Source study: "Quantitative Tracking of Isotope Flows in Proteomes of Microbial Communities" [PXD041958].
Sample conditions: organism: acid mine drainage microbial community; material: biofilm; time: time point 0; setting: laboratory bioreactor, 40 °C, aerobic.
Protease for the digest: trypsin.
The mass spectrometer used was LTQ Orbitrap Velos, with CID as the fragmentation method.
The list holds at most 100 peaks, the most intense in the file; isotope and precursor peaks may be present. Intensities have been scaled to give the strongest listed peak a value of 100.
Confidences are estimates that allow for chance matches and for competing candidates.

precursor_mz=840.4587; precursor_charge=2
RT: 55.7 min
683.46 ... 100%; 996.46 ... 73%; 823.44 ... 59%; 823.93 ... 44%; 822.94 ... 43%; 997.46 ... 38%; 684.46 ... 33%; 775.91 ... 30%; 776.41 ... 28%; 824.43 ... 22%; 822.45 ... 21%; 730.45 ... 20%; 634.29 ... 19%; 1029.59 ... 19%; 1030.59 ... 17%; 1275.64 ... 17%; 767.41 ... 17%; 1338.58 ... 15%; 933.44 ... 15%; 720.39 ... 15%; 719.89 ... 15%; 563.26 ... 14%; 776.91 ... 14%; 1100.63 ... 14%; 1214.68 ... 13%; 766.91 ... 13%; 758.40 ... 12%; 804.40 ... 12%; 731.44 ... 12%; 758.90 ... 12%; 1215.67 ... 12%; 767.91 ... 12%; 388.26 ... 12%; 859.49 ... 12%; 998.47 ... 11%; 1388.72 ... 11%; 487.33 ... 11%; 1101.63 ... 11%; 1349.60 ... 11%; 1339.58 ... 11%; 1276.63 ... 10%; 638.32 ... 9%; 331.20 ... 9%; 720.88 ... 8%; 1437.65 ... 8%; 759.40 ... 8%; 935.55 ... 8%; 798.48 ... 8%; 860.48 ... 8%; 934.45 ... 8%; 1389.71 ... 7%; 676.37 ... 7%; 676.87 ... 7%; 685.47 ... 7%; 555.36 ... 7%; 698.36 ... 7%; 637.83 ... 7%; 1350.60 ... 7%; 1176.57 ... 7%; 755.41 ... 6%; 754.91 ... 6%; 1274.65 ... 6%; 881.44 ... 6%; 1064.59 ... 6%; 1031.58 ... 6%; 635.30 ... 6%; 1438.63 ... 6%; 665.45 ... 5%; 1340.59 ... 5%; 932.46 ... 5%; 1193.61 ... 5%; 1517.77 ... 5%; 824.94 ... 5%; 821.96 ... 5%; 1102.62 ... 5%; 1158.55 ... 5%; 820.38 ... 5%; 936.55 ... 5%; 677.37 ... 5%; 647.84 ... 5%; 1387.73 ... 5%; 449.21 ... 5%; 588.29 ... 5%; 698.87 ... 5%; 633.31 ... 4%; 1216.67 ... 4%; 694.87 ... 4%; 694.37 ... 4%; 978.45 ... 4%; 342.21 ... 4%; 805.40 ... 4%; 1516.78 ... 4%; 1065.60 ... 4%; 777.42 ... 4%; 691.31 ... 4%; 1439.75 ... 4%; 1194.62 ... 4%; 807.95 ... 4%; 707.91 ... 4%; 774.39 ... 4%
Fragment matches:
388.26 → y3 +LQK
487.33 → y4 +V
730.45 → y7 +GSV
859.49 → y8 +E
1029.59 → y10 +GL
1100.63 → y11 +A
1214.68 → y12 +N
676.37 → y13^2 +H
719.89 → y14^2 +S
767.41 → b15^2
449.21 → b4-NH3
563.26 → b5-NH3
633.31 → b6-H2O
634.29 → b6-NH3
691.31 → b7-NH3
804.40 → b8-NH3
932.46 → b9-H2O
933.44 → b9-NH3
1176.57 → b12-NH3
588.29 → b12-H2O^2
1274.65 → b13-H2O
1275.64 → b13-NH3
637.83 → b13-H2O^2
638.32 → b13-NH3^2
1387.73 → b14-H2O
1388.72 → b14-NH3
694.37 → b14-H2O^2
694.87 → b14-NH3^2
1516.78 → b15-NH3
758.40 → b15-H2O^2
635.30 → b6-NH3 isotope
676.87 → y13^2 isotope
677.37 → y13^2 2nd isotope
720.39 → y14^2 isotope
720.88 → y14^2 2nd isotope
758.90 → b15-H2O^2 isotope
759.40 → b15-H2O^2 2nd isotope
767.91 → b15^2 isotope
805.40 → b8-NH3 isotope
934.45 → b9-NH3 isotope
1030.59 → y10 isotope
1101.63 → y11 isotope
1102.62 → y11 2nd isotope
1276.63 → b13-NH3 isotope
1389.71 → b14-NH3 isotope
Best match: QISHNAGLEGSVVLQK
Posterior probability: 99%
Not ruled out: none
Mods: none; Calculated monoisotopic mass: 1678.9002 Da; Error: +1.6 ppm; Share of listed intensity explained: 36%; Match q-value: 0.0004; Precursor neutral mass: 1678.903 Da